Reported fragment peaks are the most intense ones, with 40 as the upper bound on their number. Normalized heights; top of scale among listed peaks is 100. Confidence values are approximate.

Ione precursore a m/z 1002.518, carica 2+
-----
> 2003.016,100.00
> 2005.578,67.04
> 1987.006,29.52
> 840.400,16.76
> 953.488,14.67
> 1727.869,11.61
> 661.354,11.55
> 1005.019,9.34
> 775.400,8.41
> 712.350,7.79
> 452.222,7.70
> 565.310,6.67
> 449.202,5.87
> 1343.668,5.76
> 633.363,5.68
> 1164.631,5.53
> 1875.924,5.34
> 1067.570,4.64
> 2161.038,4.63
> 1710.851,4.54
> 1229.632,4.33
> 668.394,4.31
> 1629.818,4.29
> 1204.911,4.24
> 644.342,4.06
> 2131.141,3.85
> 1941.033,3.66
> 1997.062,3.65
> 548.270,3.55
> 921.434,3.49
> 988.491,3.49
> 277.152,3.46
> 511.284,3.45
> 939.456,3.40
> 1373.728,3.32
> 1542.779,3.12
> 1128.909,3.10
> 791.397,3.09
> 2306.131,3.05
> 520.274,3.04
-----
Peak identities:
m/z 277.152: b2
m/z 452.222: y3
m/z 520.274: a5
m/z 548.270: b5
m/z 565.310: y4
m/z 633.363: a6
m/z 661.354: b6
m/z 712.350: y5
m/z 775.400: b7
m/z 840.400: y6
m/z 921.434: b8-NH3
m/z 953.488: y7
m/z 1164.631: b10
m/z 1229.632: y9
m/z 1343.668: y10
m/z 1710.851: y14-NH3
m/z 1727.869: y14
Proposed peptide: YLVDGINYLLQM(+15.99)LNYR, 99%
Modifications: oxidation on M12
Molecular formula: C92H142N22O26S
Calculated monoisotopic mass: 2003.0186 Da
Intensity explained: 31%
Species: Mus musculus
Neutral mass: 2003.021 Da

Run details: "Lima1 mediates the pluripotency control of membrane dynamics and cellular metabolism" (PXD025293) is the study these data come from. The sample comes from Mus musculus. The sample: treatment: proximity-dependent biotinylation of Lima1 interactors; extract: anti-biotin antibody enrichment of biotinylated peptides. Digestion was done with trypsin. Acquisition was done on timsTOF Pro. Processing: isotope clusters collapsed and converted to charge 1; other peaks left as measured.